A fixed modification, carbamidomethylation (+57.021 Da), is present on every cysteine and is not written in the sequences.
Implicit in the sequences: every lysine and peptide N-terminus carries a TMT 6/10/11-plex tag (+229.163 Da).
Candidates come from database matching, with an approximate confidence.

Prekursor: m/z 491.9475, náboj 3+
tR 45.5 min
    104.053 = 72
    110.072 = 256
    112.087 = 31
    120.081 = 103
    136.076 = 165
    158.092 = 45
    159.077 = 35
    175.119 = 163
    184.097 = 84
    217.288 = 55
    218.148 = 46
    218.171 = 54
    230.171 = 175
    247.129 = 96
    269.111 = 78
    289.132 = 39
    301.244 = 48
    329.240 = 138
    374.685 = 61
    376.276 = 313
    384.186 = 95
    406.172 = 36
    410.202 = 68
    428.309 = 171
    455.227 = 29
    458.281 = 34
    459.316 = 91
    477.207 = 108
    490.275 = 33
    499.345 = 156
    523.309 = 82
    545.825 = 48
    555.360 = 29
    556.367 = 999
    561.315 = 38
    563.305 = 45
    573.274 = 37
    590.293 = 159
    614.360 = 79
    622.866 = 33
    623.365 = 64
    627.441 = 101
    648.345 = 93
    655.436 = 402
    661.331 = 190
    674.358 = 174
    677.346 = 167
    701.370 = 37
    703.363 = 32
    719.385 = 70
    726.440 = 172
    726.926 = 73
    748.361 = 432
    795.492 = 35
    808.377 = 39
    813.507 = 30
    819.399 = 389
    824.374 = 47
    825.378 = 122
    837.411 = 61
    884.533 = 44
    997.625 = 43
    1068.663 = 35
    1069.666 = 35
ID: unknown
Measured neutral mass: 1472.821 Da

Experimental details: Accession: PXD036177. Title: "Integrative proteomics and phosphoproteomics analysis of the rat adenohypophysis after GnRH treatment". The sample analysed here came from Rattus norvegicus. Protein digestion was performed with trypsin. The peptide ions were fragmented by HCD; the mass spectrometer was Q Exactive HF.